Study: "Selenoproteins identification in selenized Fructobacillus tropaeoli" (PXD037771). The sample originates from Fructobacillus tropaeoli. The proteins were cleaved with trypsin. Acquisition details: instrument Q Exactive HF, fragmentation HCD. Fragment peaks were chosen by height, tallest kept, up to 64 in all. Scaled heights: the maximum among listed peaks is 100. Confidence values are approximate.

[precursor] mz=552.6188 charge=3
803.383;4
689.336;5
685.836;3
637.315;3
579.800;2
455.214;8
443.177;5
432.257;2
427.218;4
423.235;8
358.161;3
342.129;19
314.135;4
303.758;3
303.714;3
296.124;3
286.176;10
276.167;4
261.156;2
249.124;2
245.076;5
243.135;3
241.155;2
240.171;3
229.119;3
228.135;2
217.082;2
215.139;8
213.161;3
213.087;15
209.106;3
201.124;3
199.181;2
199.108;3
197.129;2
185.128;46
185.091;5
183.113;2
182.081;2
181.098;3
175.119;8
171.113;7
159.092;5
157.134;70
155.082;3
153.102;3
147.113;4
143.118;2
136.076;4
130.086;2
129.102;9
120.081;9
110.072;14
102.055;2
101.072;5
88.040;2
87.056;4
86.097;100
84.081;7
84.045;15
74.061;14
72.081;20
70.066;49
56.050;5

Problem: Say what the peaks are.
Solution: {"175.119": "y1 +R", "276.167": "y2 +T", "423.235": "y3 +F", "689.336": "y5 +HE", "803.383": "y6 +N", "579.800": "y9^2 +EIL", "637.315": "y10^2 +D", "685.836": "y11^2 +P", "185.128": "b2 +AL", "286.176": "b3 +T", "157.134": "a2", "171.113": "TP-CO internal", "181.098": "TP-H2O internal", "185.091": "PD-CO internal", "197.129": "LT-H2O internal", "199.108": "TP internal", "213.087": "PD internal", "215.139": "LT internal", "217.082": "DE-CO internal", "228.135": "LN internal", "243.135": "EI internal", "245.076": "DE internal", "249.124": "FT internal", "296.124": "TPD-H2O internal", "314.135": "TPD internal", "342.129": "PDE internal", "358.161": "DEI internal", "427.218": "LTPD internal", "443.177": "TPDE internal", "455.214": "PDEI internal", "70.066": "imm P", "74.061": "imm T", "84.045": "imm E-H2O", "86.097": "imm L/I", "87.056": "imm N", "88.040": "imm D", "102.055": "imm E", "110.072": "imm H", "120.081": "imm F"}

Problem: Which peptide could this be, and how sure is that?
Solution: ALTPDEILNHEFTR
ID confidence: very high
Other possibilities: none

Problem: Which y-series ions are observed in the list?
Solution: y1, y2, y3, y5, y6, y9, y10 and y11.

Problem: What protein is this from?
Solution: Interacts with FtsZ and MinD (DivIVA) (FTRO_0012580, A0A3F3GWU6), residues 2 to 15.

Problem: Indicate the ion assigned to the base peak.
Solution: That's imm L/I at m/z 86.097, in other words the immonium ion of leucine or isoleucine.